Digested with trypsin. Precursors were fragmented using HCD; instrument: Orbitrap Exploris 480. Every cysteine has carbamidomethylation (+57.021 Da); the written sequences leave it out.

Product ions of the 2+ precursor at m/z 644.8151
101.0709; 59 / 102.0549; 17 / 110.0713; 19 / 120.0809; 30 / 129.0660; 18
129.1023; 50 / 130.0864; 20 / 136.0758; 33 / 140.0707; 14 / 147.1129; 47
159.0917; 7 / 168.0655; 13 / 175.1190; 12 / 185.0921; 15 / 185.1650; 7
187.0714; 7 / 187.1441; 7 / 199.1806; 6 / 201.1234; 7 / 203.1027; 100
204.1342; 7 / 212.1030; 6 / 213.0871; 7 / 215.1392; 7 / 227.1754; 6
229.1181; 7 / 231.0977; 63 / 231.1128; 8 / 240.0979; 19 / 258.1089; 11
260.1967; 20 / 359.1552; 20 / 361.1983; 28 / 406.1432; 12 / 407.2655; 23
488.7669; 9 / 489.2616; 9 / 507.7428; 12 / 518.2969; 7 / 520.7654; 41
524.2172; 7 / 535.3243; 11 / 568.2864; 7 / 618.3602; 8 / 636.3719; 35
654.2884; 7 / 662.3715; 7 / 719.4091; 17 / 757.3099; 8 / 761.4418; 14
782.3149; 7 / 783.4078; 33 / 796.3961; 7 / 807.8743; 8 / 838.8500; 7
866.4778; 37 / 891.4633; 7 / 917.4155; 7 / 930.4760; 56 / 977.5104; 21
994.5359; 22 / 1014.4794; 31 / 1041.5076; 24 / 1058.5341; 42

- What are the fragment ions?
  147.1129: y1 | 260.1967: y2 | 407.2655: y3 | 535.3243: y4 | 636.3719: y5 | 783.4078: y6 | 930.4760: y7 | 1058.5341: y8 | 231.0977: b2 | 359.1552: b3 | 129.1023: y1-H2O | 130.0864: y1-NH3 | 518.2969: y4-NH3 | 618.3602: y5-H2O | 719.4091: y6-CH4SO | 866.4778: y7-CH4SO | 994.5359: y8-CH4SO | 1041.5076: y8-NH3 | 520.7654: y8-H2O^2+ | 213.0871: b2-H2O | 203.1027: a2 | 240.0979: int(EQ-H2O) | 258.1089: int(EQ) | 524.2172: int(QFM(+15.99)T) | 101.0709: imm. Q | 102.0549: imm. E | 120.0809: imm. F

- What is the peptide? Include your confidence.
  TEQFM(+15.99)TQFLK
ID confidence: confident, 99%

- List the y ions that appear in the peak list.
  y1, y2, y3, y4, y5, y6, y7 and y8.